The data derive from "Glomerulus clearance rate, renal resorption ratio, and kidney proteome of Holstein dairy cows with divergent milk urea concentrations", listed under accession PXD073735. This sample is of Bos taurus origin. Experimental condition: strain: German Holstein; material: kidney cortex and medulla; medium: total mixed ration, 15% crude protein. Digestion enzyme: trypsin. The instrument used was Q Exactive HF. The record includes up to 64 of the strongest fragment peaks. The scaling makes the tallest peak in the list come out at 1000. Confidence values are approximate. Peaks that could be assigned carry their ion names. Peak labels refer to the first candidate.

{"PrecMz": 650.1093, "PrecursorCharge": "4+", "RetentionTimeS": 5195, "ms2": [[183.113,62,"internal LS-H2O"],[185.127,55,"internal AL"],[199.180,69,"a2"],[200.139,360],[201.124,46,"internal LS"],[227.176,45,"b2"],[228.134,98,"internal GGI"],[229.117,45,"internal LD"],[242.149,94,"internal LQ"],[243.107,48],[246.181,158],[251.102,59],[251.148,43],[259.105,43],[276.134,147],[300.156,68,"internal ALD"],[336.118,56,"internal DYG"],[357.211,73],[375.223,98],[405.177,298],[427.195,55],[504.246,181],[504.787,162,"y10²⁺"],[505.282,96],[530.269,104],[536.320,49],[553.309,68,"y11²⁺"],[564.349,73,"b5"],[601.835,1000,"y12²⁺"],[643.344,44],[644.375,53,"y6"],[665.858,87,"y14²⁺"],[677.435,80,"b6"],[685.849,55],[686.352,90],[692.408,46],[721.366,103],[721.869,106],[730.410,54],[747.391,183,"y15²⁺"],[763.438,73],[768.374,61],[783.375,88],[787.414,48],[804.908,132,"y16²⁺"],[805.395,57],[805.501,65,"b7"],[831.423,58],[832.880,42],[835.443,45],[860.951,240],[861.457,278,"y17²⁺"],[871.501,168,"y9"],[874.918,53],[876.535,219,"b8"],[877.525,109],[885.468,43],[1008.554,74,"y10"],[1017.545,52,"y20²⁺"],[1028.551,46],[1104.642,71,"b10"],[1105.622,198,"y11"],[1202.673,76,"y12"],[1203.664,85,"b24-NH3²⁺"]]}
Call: LLSHLLQALDYGAPPHGGIALGLDR
Confidence: almost certain
Chemical formula: C118H189N33O33
Intensity explained: 53%
Bond coverage: 13 of 24
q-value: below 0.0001